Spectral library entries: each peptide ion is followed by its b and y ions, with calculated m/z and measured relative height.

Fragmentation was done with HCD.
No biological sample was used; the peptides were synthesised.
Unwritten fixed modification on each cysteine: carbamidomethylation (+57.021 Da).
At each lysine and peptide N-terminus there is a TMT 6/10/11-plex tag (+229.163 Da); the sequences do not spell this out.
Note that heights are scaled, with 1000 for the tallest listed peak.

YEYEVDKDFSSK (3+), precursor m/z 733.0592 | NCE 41
1) 376.276   410 y1
2) 393.234   650 b1
3) 463.308   380 y2
4) 522.276   1000 b2
5) 550.340   470 y3
6) 585.350   570 y6^2
7) 642.864   110 y7^2
8) 685.339   380 b3
9) 692.398   120 y8^2
10) 697.408   760 y4
11) 750.885   380 b8^2
12) 756.919   70 y9^2
13) 812.435   290 y5
14) 814.382   840 b4
15) 824.419   50 b9^2
16) 838.451   130 y10^2
17) 902.972   80 y11^2
18) 913.450   250 b5
19) 1028.477   640 b6
20) 1284.720   50 y7

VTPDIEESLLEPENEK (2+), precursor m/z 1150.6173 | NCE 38
1) 329.239   730 b1
2) 376.276   360 y1
3) 430.286   620 b2
4) 505.318   140 y2
5) 619.361   240 y3
6) 642.366   580 b4
7) 748.404   40 y4
8) 755.450   110 b5
9) 845.457   1000 y5
10) 884.493   120 b6
11) 974.499   160 y6
12) 1013.535   100 b7
13) 1087.583   110 y7
14) 1100.567   130 b8
15) 1200.667   40 y8
16) 1213.651   100 b9
17) 1287.699   60 y9
18) 1326.735   90 b10
19) 1416.742   30 y10
20) 1455.778   110 b11
21) 1545.785   20 y11
22) 1658.869   20 y12
23) 1870.948   20 y14

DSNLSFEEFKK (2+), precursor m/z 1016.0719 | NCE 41
1) 345.197   740 b1
2) 376.276   1000 y1
3) 432.229   340 b2
4) 546.272   870 b3
5) 659.356   410 b4
6) 733.534   260 y2
7) 746.388   530 b5
8) 880.602   310 y3
9) 893.457   150 b6
10) 1009.645   300 y4
11) 1022.499   250 b7
12) 1138.687   210 y5
13) 1151.542   320 b8
14) 1285.756   130 y6
15) 1372.788   240 y7

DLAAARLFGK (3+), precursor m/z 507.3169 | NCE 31
1) 290.686   150 y3^2
2) 345.197   340 b1
3) 376.276   220 y1
4) 414.250   810 b6^2
5) 433.297   1000 y2
6) 458.281   140 b2
7) 470.793   140 b7^2
8) 496.316   100 y7^2
9) 529.318   300 b3
10) 531.835   200 y8^2
11) 544.327   90 b8^2
12) 580.366   890 y3
13) 588.377   860 y9^2
14) 600.355   500 b4
15) 671.393   230 b5
16) 693.450   680 y4

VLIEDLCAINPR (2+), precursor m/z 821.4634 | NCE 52
1) 175.119   430 y1
2) 272.172   410 y2
3) 329.239   1000 b1
4) 386.215   50 y3
5) 442.323   660 b2
6) 499.299   30 y4
7) 555.407   220 b3
8) 570.336   40 y5
9) 684.449   120 b4
10) 730.366   10 y6
11) 799.476   480 b5
12) 843.451   70 y7
13) 912.560   40 b6
14) 958.477   10 y8
15) 1072.591   10 b7

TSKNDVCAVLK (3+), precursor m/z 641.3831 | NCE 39
1) 331.218   50 b1
2) 376.276   260 y1
3) 388.258   30 b3^2
4) 418.250   20 b2
5) 445.279   40 b4^2
6) 489.360   260 y2
7) 502.792   1000 b5^2
8) 552.327   100 b6^2
9) 588.428   120 y3
10) 632.342   240 b7^2
11) 659.465   110 y4
12) 667.861   240 b8^2
13) 717.395   130 b9^2
14) 752.950   10 y9^2
15) 773.937   50 b10^2
16) 796.466   40 y10^2
17) 819.496   100 y5
18) 918.564   100 y6
19) 1004.578   40 b5
20) 1033.591   10 y7
21) 1147.634   10 y8

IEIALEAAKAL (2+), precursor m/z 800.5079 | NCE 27
1) 343.254   350 b1
2) 472.297   320 b2
3) 560.397   150 y3
4) 585.381   260 b3
5) 631.434   150 y4
6) 656.418   240 b4
7) 699.442   940 b9^2
8) 702.471   230 y5
9) 734.961   1000 b10^2
10) 769.502   220 b5
11) 831.514   200 y6
12) 898.545   270 b6
13) 944.598   200 y7
14) 969.582   130 b7
15) 1015.635   250 y8
16) 1257.762   250 y10

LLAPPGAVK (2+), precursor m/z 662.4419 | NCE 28
1) 343.254   240 b1
2) 350.731   10 y5^2
3) 376.276   130 y1
4) 399.258   250 y6^2
5) 456.338   330 b2
6) 475.344   30 y2
7) 527.375   1000 b3
8) 546.381   10 y3
9) 603.403   30 y4
10) 624.428   30 b4
11) 700.456   100 y5
12) 797.508   720 y6
13) 849.540   20 b7
14) 868.545   130 y7
15) 948.608   20 b8
16) 981.629   80 y8

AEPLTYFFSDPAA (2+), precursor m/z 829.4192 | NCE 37
1) 161.092   60 y2
2) 258.145   1000 y3
3) 301.207   120 b1
4) 373.172   60 y4
5) 430.250   530 b2
6) 527.303   90 b3
7) 640.387   270 b4
8) 741.434   460 b5
9) 904.498   390 b6
10) 1051.566   230 b7
11) 1198.635   60 b8
12) 1400.694   100 b10

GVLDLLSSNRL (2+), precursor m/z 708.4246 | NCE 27
1) 287.192   60 b1
2) 288.203   20 y2
3) 386.260   180 b2
4) 402.246   20 y3
5) 489.278   40 y4
6) 499.344   100 b3
7) 576.310   90 y5
8) 614.371   1000 b4
9) 642.877   410 b10^2
10) 689.394   60 y6
11) 727.455   90 b5
12) 802.478   570 y7
13) 840.539   110 b6
14) 917.505   40 y8
15) 1129.658   20 y10

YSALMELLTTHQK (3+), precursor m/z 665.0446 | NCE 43
1) 321.200   360 y3^2
2) 371.724   90 y4^2
3) 376.276   780 y1
4) 393.234   160 b1
5) 422.248   50 y5^2
6) 478.790   20 y6^2
7) 480.266   160 b2
8) 504.334   950 y2
9) 551.303   520 b3
10) 641.393   370 y3
11) 664.387   1000 b4
12) 742.441   190 y4
13) 795.427   500 b5
14) 843.489   170 y5
15) 924.470   780 b6
16) 956.573   50 y6
17) 1037.554   190 b7
18) 1069.657   10 y7
19) 1150.638   30 b8

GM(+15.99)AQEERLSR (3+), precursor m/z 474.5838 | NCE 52
1) 175.119   1000 y1
2) 262.151   580 y2
3) 266.172   290 y4^2
4) 287.192   900 b1
5) 330.693   380 y5^2
6) 375.235   650 y3
7) 395.214   30 y6^2
8) 434.227   160 b2
9) 459.244   20 y7^2
10) 494.762   170 y8^2
11) 505.264   30 b3
12) 531.336   10 y4
13) 633.323   40 b4
14) 660.379   10 y5